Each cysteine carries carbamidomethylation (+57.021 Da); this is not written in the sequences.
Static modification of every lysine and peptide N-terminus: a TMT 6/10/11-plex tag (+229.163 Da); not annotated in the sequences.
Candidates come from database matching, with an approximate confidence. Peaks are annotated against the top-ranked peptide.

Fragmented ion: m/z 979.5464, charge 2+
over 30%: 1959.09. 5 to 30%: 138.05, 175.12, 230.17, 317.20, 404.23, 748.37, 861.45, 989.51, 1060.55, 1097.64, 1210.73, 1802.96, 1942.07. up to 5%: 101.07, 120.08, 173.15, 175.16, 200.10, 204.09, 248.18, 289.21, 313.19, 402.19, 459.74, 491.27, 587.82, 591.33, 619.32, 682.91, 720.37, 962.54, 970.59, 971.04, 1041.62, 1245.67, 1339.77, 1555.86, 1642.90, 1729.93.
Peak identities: [(175.12, "y1"), (1097.64, "y11"), (1210.73, "y12"), (1339.77, "y13"), (317.20, "b1"), (404.23, "b2"), (491.27, "b3"), (619.32, "b4"), (748.37, "b5"), (861.45, "b6"), (989.51, "b8"), (1060.55, "b9"), (289.21, "a1"), (591.33, "a4"), (720.37, "a5"), (200.10, "int(GAA)"), (313.19, "int(LAQ)"), (101.07, "imm Q"), (230.17, "tag ion")]
Proposed peptide: SSSQELGAALAQLVAQR
P(correct): 0.99
Other possibilities: none close
Molecular formula: C80[13C]4H145N24[15N]O28; Calculated monoisotopic mass: 1957.0795 Da; Mass error: -0.7 ppm; From protein: 6-phosphogluconolactonase (PGLS, O95336); Position in protein: 13-29; Cleavage: one end was not made by the enzyme

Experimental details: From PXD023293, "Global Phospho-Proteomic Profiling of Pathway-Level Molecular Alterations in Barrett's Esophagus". Source organism: Homo sapiens. Protease: trypsin. MS instrument: Q Exactive HF-X. Peaks come from MaxQuant's processed lists, in which most multiply charged fragments are given as 1+.